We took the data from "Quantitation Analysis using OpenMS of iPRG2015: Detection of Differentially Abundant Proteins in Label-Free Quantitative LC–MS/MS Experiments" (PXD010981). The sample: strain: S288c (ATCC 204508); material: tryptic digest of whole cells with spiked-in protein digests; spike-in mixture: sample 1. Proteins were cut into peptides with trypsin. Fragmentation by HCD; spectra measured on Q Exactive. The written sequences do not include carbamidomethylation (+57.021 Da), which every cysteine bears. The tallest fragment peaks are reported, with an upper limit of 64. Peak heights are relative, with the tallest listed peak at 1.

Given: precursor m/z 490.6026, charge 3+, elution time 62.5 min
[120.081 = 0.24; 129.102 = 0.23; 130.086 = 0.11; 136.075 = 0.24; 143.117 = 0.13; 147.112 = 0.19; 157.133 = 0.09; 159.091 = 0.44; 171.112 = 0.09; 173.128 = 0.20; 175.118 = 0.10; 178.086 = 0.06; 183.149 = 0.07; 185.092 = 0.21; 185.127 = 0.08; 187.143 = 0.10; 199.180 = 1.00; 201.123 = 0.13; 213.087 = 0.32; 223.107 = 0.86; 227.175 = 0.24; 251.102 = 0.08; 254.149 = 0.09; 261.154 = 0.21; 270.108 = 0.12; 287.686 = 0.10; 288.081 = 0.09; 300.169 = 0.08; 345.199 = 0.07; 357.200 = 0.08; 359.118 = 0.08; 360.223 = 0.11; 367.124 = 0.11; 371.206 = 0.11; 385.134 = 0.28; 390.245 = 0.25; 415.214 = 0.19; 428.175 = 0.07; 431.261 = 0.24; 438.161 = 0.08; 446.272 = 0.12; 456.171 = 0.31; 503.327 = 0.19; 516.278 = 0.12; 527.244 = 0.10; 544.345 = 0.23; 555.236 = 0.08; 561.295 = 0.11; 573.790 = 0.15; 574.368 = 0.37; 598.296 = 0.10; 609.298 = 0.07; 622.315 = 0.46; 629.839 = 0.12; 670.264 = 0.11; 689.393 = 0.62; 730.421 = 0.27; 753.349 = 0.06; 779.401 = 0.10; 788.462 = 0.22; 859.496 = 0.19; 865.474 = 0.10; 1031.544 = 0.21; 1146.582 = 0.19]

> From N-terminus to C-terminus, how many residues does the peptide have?
14 amino acid residues.

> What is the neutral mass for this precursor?
The calculation (m/z − 1.00728) × 3 returns 1468.786 Da.

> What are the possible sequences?
LLPDGDAVDALSRK
Estimated probability: 99%

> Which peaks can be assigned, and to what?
{"199.180": "a(2)", "689.393": "y(6)", "622.315": "y(12)(2+)", "574.368": "y(5)", "456.171": "int(PDGDA)", "385.134": "int(PDGD)", "390.245": "y(3)", "227.175": "b(2)", "129.102": "y(1)-H2O", "788.462": "y(7)", "1031.544": "y(10)", "415.214": "y(12)(3+)", "1146.582": "y(11)", "859.496": "y(8)", "503.327": "y(4)", "147.112": "y(1)", "573.790": "y(11)(2+)", "516.278": "y(10)(2+)", "270.108": "int(PDG)", "130.086": "y(1)-NH3", "287.686": "y(5)(2+)", "288.081": "int(DGD)", "359.118": "int(DGDA)", "555.236": "int(PDGDAV)", "345.199": "y(6)(2+)"}